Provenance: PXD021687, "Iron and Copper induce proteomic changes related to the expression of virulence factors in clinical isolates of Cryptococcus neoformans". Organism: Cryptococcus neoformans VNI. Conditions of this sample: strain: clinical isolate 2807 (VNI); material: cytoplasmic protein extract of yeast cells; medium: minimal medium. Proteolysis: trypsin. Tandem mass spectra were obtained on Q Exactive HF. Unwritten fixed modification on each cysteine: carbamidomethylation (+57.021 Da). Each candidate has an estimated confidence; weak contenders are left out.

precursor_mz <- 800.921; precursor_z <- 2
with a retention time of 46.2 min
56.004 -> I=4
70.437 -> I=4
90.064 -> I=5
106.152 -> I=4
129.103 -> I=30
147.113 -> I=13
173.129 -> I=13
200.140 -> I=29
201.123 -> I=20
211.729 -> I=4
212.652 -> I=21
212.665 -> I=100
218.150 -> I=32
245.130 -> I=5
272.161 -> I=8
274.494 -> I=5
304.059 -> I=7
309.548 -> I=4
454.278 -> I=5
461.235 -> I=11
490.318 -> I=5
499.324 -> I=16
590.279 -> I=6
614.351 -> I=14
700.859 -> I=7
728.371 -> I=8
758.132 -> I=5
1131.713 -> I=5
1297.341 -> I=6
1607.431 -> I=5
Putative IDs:
1. TVAKVDHFLENEAK: 99%
Modified residues: none; Formula: C71H113N19O23; Calculated monoisotopic mass: 1599.8257 Da; Matched intensity: 49%; Bond coverage: 8 of 13; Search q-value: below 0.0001; Order taken from the database: T1-V2, K4-V5, H7-L9, N11-E12
Assignments:
129.103 → y1-H2O
147.113 → y1
173.129 → a2
200.140 → y2-H2O
201.123 → b2
218.150 → y2
272.161 → b3
461.235 → y4
499.324 → b5
590.279 → y5
614.351 → b6
700.859 → y12++